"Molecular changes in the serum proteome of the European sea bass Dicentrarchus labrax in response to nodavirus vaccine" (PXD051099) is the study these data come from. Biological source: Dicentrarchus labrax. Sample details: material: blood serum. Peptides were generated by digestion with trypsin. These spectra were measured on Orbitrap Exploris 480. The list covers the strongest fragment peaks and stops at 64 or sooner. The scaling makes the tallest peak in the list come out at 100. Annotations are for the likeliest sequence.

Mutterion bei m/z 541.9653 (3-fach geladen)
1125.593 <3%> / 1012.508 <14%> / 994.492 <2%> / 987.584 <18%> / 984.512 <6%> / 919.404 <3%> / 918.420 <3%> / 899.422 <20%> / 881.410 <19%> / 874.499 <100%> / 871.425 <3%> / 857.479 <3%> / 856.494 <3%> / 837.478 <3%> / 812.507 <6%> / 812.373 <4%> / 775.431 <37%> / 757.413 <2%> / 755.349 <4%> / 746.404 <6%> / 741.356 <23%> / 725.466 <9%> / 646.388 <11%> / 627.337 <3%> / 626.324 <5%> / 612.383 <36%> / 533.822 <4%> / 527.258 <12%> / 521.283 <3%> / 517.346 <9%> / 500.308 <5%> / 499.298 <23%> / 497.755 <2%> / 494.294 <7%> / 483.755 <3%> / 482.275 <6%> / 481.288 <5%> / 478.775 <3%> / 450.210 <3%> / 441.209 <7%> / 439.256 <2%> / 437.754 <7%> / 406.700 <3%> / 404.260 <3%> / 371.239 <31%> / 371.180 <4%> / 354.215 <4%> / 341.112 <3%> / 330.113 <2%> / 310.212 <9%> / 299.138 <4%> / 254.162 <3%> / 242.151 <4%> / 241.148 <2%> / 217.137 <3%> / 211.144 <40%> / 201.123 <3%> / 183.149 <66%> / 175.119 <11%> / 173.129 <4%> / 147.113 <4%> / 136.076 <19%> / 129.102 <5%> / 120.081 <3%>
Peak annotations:
175.119	y1
254.162	b2
354.215	y3-NH3
371.180	b7 2+
371.239	y3
406.700	b8 2+
441.209	b9-H2O 2+
450.210	b9 2+
481.288	y4-H2O
482.275	y4-NH3
497.755	b10-H2O 2+
499.298	y4
527.258	b5
612.383	y5
626.324	b6
627.337	b12 2+
725.466	y6
741.356	b7
812.507	y7
871.425	a9
881.410	b9-H2O
899.422	b9
984.512	a10
994.492	b10-H2O
1012.508	b10
1125.593	b11
Peptide: RPGTDVDASLLQPVR
Match confidence: 99%
Modified residues: none; Theoretical neutral mass: 1622.8740 Da; Precursor error: +0.0 ppm; Share of listed intensity explained: 39%; Bond coverage: 10 of 14; From protein: Fibronectin (fn1b, A0A8C4NUH6); Measured neutral mass: 1622.874 Da